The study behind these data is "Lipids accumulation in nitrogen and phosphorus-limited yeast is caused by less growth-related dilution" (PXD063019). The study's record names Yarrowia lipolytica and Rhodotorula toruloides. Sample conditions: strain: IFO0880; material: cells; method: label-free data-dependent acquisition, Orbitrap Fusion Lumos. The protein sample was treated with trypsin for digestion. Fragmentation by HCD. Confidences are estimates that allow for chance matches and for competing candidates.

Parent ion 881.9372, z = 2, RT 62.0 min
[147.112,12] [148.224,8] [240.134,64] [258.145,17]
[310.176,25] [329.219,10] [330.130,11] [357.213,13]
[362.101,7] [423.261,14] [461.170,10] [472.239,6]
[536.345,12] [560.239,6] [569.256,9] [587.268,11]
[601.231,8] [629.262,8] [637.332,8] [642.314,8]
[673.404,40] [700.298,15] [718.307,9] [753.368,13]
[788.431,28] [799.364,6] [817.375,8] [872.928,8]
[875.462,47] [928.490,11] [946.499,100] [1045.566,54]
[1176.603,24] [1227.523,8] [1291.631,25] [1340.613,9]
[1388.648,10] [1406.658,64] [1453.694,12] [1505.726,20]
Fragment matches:
mz,ion
147.11,y1
310.18,y2
423.26,y3
536.35,y4
673.40,y5
788.43,y6
875.46,y7
946.50,y8
1045.57,y9
1176.60,y10
1291.63,y11
1406.66,y12
1505.73,y13
753.37,y13++
258.15,b3
357.21,b4
472.24,b5
587.27,b6
718.31,b7
817.38,b8
1227.52,b12
1340.61,b13
1453.69,b14
928.49,y8-H2O
1388.65,y12-H2O
240.13,b3-H2O
569.26,b6-H2O
700.30,b7-H2O
799.36,b8-H2O
329.22,a4
872.93,precursor-H2O++
330.13,int VDD
362.10,int DDM
461.17,int VDDM
Call: ASVVDDMVASN(deam)HLLYK (0.99)
Mods: deamidation on N11
Formula: C77H123N19O26S
Share of listed intensity explained: 94%
Observed mass: 1761.860 Da